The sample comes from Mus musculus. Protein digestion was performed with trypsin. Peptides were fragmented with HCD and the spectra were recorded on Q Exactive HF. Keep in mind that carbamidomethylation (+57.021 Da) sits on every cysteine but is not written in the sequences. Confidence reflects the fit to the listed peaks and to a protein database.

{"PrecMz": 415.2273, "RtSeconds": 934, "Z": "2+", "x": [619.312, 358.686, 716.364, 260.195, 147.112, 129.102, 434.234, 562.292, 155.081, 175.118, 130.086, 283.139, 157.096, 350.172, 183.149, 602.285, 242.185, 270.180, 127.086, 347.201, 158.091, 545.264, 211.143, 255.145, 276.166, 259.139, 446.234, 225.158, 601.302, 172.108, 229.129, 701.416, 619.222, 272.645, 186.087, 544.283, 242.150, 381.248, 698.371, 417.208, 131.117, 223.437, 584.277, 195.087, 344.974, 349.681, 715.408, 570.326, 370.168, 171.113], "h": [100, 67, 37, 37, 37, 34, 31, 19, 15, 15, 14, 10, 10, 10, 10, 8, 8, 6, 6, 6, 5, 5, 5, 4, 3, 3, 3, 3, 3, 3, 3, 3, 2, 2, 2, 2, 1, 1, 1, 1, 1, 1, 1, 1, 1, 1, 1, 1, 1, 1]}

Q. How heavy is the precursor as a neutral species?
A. (m/z − 1.00728) × 2 = 828.440 Da.

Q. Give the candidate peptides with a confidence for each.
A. LPGQSATR
Confidence: 0.99

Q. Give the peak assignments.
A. 127.09 is internal-PG-CO; 155.08 is internal-PG; 158.09 is y1-NH3; 175.12 is y1; 183.15 is a2; 186.09 is internal-GQ; 211.14 is b2; 259.14 is y2-NH3; 272.65 is y5-H2O++; 276.17 is y2; 283.14 is internal-PGQ; 347.20 is y3; 349.68 is y7-H2O++; 350.17 is y7-NH3++; 358.69 is y7++; 370.17 is internal-PGQS; 417.21 is y4-NH3; 434.23 is y4; 544.28 is y5-H2O; 545.26 is y5-NH3; 562.29 is y5; 601.30 is y6-H2O; 602.29 is y6-NH3; 619.31 is y6; 716.36 is y7

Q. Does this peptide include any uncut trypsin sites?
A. Zero.

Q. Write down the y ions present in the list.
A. y1, y2, y3, y4, y5, y6 and y7.

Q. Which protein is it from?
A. Serine--tRNA ligase, mitochondrial (Sars2, Q9JJL8), residues 511 to 518.

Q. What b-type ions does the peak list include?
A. b2.